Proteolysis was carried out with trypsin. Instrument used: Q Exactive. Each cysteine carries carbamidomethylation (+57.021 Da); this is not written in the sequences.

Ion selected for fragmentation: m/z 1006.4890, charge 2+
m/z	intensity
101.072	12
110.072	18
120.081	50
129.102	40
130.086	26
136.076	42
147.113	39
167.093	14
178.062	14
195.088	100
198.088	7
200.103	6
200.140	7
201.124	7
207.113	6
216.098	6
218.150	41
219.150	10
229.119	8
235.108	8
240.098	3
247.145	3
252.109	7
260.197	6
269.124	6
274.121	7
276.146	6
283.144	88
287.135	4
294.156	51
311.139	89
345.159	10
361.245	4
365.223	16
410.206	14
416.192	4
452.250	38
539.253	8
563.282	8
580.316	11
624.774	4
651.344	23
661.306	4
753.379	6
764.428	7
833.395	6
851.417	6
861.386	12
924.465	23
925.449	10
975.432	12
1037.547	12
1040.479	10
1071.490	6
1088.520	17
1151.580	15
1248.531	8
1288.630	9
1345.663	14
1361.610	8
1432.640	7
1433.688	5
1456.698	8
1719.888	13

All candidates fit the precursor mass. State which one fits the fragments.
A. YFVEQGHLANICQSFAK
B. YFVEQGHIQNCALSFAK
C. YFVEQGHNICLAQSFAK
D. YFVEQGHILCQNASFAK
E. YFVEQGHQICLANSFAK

C; YFVEQGHNICLAQSFAK.

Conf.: 99%
Fragment annotation: 101.072 is immonium Q | 110.072 is immonium H | 120.081 is immonium F | 129.102 is y1-H2O | 130.086 is y1-NH3 | 136.076 is immonium Y | 147.113 is y1 | 167.093 is int(GH-CO) | 195.088 is int(GH) | 198.088 is int(QS-H2O) | 200.103 is int(AQ) | 200.140 is y2-H2O | 201.124 is y2-NH3 | 207.113 is int(SF-CO) | 216.098 is int(QS) | 218.150 is y2 | 219.150 is int(FV-CO) | 229.119 is int(VE) | 235.108 is int(SF) | 247.145 is int(FV) | 252.109 is int(HN) | 269.124 is int(AQS-H2O) | 274.121 is int(IC) | 283.144 is a2 | 287.135 is int(AQS) | 311.139 is b2 | 345.159 is int(CLA) | 365.223 is y3 | 410.206 is b3 | 452.250 is y4 | 539.253 is b4 | 563.282 is y5-NH3 | 580.316 is y5 | 624.774 is b10²⁺ | 651.344 is y6 | 764.428 is y7 | 833.395 is a7 | 851.417 is y15²⁺ | 861.386 is b7 | 924.465 is y8 | 975.432 is b8 | 1037.547 is y9 | 1071.490 is b9-NH3 | 1088.520 is b9 | 1151.580 is y10 | 1248.531 is b10 | 1288.630 is y11 | 1345.663 is y12 | 1361.610 is b11 | 1432.640 is b12 | 1456.698 is y13-NH3